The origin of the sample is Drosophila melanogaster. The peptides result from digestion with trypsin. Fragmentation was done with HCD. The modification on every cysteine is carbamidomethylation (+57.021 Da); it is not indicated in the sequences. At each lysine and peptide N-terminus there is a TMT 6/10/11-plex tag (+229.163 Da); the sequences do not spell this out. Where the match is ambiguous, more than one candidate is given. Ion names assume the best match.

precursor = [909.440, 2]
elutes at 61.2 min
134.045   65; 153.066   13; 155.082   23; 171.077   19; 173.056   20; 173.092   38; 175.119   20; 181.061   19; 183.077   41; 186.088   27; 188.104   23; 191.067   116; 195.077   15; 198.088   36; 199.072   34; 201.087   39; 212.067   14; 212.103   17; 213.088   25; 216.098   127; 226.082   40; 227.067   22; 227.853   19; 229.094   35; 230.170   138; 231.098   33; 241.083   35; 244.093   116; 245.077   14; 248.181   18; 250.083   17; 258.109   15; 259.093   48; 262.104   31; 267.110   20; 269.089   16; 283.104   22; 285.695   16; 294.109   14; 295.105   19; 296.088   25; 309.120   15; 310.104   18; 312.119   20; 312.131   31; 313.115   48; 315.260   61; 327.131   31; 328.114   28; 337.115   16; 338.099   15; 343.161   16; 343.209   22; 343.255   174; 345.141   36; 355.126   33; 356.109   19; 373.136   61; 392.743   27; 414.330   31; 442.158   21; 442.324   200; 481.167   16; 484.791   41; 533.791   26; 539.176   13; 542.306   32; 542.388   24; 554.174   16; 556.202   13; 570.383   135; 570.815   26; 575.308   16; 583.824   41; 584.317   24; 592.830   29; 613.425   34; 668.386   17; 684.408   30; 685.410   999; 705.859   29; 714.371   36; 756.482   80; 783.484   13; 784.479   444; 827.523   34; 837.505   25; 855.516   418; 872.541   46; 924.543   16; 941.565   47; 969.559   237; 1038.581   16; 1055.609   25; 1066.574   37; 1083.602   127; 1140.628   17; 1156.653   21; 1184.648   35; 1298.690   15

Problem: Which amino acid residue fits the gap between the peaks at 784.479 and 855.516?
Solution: The interval measures 71.037 and matches alanine (A), residue mass 71.037.

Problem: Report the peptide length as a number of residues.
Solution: The peptide is 15 residues long.

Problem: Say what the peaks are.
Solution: 134.05 -> y1 | 191.07 -> y2 | 262.10 -> y3 | 343.26 -> b1 | 442.32 -> b2 | 570.38 -> b3 | 685.41 -> b4 | 784.48 -> b5 | 855.52 -> b6 | 969.56 -> b7 | 1083.60 -> b8 | 1184.65 -> b9 | 1298.69 -> b10 | 173.06 -> y2-H2O | 244.09 -> y3-H2O | 373.14 -> y4-H2O | 668.39 -> b4-NH3 | 837.51 -> b6-H2O | 1066.57 -> b8-NH3 | 315.26 -> a1 | 414.33 -> a2 | 542.39 -> a3 | 756.48 -> a5 | 827.52 -> a6 | 941.57 -> a7 | 1055.61 -> a8 | 1156.65 -> a9 | 173.09 -> int. EA-CO | 183.08 -> int. EA-H2O | 186.09 -> int. AN | 188.10 -> int. NT-CO | 198.09 -> int. NT-H2O | 201.09 -> int. EA | 216.10 -> int. NT | 229.09 -> int. NN | 231.10 -> int. EE-CO | 241.08 -> int. EE-H2O | 258.11 -> int. EAG | 259.09 -> int. EE | 327.13 -> int. TNE-H2O | 343.16 -> int. VQD | 345.14 -> int. TNE | 230.17 -> tag ion

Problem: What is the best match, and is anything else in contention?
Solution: LVQDVANNTNEEAGD 99%

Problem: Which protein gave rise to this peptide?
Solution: Heat shock protein 60A (Hsp60A, O02649), residues 93 to 107; it is shared, with other genes numbering 1.

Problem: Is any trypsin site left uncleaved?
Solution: Zero missed sites.

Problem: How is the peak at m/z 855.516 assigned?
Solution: At m/z 855.516 the ion is b6, which denotes the first 6 residues (LVQDVA), charge 1+.